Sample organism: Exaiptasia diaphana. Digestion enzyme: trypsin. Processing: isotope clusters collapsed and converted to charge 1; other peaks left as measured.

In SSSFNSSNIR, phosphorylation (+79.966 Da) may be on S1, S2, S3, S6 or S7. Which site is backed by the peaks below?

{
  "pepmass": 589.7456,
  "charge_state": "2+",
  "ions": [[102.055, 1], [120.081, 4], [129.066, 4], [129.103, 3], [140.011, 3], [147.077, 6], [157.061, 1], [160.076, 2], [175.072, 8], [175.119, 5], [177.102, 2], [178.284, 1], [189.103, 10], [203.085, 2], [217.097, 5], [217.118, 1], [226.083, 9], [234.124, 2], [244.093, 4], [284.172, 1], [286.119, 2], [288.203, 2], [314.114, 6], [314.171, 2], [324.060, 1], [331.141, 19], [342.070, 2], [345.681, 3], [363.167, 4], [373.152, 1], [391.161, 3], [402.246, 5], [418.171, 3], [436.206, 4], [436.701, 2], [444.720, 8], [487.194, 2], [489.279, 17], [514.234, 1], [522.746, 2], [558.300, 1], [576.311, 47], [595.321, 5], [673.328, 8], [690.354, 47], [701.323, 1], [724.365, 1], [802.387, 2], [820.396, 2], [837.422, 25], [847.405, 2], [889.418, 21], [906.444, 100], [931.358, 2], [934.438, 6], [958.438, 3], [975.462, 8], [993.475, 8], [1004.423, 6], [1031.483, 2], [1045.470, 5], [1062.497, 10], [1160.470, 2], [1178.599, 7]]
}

The modified site is S3, giving SSS(ph)FNSSNIR. With the modification on S3 there is a fit to b2 at 175.072 and y8 at 1004.423; with it on S2 there is not. The assignment to S3 agrees with b2 at 175.072 and y8 at 1004.423, while the assignment to S1 does not. Supporting ion data: y5 at 576.311, y6 at 690.354 and y7 at 837.422. Fit: S3, not S6.

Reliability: 98%
Peak identities:
- 906.444: y8-H3PO4
- 576.311: y5
- 690.354: y6
- 837.422: y7
- 489.279: y4
- 175.072: b2
- 993.475: y9-H3PO4
- 673.328: y6-NH3
- 1004.423: y8
- 147.077: a2
- 175.119: y1
- 402.246: y3
- 244.093: b3-H3PO4
- 120.081: F immonium
- 391.161: b4-H3PO4
- 345.681: y6 2+
- 288.203: y2
- 820.396: y7-NH3
- 342.070: b3
- 558.300: y5-H2O
- 324.060: b3-H2O
- 157.061: b2-H2O